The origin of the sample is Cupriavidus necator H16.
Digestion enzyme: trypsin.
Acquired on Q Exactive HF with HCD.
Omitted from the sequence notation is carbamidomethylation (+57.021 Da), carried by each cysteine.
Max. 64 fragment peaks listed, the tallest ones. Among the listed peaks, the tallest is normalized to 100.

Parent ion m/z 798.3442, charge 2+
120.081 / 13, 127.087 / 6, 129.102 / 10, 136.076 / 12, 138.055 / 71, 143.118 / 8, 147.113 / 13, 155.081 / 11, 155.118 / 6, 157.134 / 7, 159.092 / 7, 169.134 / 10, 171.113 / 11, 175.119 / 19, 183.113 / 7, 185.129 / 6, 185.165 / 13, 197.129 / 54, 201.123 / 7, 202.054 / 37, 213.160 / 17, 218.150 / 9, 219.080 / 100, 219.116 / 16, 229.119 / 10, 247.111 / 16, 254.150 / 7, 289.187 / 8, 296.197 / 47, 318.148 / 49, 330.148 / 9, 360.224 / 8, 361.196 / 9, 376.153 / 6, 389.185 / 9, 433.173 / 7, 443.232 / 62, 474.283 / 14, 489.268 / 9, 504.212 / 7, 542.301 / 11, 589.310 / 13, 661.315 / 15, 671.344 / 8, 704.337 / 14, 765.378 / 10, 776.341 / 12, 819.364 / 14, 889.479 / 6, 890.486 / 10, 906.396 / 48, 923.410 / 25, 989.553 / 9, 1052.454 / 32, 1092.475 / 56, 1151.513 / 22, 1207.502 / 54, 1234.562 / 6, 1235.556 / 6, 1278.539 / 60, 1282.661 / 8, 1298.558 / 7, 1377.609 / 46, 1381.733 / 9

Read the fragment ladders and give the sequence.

From precursor m/z 798.3442 and charge 2+, the neutral mass comes to 1594.674 Da.

Take water plus a proton (19.018) as the start and read the y series from the C-terminus:
y1 175.119: +156.101 = R
y2 361.196: +186.077 = W
y3 474.283: +113.087 = L/I
y4 589.310: +115.027 = D
y5 704.337: +115.027 = D
y6 819.364: +115.027 = D
y7 906.396: +87.032 = S
y8 1092.475: +186.079 = W
y9 1207.502: +115.027 = D
y10 1278.539: +71.037 = A
y11 1377.609: +99.070 = V
From the last y ion up to MH+: 218.07 = tentatively A + M(+15.99), or M + S, order unknown

b series, N-terminal end first, starting from the mass of a proton (1.007):
b2 219.080: +218.073 = tentatively A + M(+15.99), or M + S, order unknown
b3 318.148: +99.068 = V
b4 389.185: +71.037 = A
b5 504.212: +115.027 = D

Putting the steps together: [218.073 Da]VADWSDDDLWR. This is not a full sequence. Any L could be I.

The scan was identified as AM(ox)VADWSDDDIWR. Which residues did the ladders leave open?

The gap of 218.073 is AM(ox), calculated 218.073.
Whole peptide: calculated 1594.672 Da, measured 1594.674.

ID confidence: 99%
Fragment assignments: 143.12 internal VA-CO, 155.08 b2-CH4SO, 159.09 immonium W, 171.11 internal VA, 175.12 y1, 201.12 internal DI-CO, 219.08 b2, 219.12 internal M(ox)V-CO, 229.12 internal DI, 247.11 internal M(ox)V, 254.15 b3-CH4SO, 318.15 b3, 361.20 y2, 389.19 b4, 433.17 internal M(ox)VAD, 474.28 y3, 504.21 b5, 589.31 y4, 704.34 y5, 819.36 y6, 906.40 y7, 1092.48 y8, 1207.50 y9, 1278.54 y10, 1377.61 y11